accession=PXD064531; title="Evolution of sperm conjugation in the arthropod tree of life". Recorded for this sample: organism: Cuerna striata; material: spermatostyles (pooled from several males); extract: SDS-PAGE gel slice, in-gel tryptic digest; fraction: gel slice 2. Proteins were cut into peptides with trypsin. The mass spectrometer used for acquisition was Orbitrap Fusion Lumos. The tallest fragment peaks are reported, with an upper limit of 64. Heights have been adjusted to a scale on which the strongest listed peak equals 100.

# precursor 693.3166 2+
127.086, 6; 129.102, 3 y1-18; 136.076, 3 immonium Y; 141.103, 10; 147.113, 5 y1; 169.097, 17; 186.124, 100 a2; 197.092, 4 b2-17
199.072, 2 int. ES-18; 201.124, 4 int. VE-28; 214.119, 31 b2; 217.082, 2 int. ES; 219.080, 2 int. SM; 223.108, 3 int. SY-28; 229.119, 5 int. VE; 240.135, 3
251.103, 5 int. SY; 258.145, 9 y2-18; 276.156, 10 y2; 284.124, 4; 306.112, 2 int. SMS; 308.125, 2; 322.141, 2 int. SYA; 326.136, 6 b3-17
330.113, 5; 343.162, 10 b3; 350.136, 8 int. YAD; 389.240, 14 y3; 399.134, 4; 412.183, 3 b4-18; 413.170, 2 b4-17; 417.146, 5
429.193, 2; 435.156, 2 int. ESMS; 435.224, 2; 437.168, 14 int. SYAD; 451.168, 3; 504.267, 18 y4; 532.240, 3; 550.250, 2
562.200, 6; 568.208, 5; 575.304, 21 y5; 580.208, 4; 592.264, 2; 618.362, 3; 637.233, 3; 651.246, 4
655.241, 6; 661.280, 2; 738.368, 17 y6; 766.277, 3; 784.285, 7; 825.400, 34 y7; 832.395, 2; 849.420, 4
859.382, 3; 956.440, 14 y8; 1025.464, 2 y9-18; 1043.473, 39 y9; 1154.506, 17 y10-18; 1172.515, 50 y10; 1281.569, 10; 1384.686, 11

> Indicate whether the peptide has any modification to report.
No modification to report.

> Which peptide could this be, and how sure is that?
NVESMSYADIEK (confident)

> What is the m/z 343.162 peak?
m/z 343.162 is due to b3, that is, the first 3 residues (NVE), charge 1+.

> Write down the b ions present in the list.
b2 and b3.

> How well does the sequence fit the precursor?
Calc. m/z 693.3163, error +0.4 ppm.

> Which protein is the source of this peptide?
Dihydrolipoyllysine-residue succinyltransferase component of 2-oxoglutarate dehydrogenase complex, mitochondrial (g.42201, A0A1B6GT63, Cuerna arida), residues 363 to 374.